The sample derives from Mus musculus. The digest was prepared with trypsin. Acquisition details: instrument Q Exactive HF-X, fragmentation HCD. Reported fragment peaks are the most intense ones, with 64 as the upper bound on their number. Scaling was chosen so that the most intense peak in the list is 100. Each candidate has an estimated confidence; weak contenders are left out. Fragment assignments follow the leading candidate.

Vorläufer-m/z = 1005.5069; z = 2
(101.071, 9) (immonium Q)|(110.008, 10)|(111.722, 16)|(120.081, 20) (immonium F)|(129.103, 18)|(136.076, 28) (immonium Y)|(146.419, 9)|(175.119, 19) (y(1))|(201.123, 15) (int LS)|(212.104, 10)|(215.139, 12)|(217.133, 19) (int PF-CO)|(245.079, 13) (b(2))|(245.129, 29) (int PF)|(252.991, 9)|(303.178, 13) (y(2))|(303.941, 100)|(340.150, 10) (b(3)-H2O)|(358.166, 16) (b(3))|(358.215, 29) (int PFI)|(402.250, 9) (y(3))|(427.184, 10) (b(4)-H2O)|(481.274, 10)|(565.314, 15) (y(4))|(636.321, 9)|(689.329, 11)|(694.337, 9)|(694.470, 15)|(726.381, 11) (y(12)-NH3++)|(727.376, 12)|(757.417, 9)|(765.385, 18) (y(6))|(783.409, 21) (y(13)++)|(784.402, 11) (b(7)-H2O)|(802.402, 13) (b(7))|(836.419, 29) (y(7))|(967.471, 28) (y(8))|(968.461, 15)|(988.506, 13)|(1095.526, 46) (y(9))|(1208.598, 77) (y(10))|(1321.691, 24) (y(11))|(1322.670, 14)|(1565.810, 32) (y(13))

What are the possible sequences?
EDLSPFIIQMAAEYVQR - 99%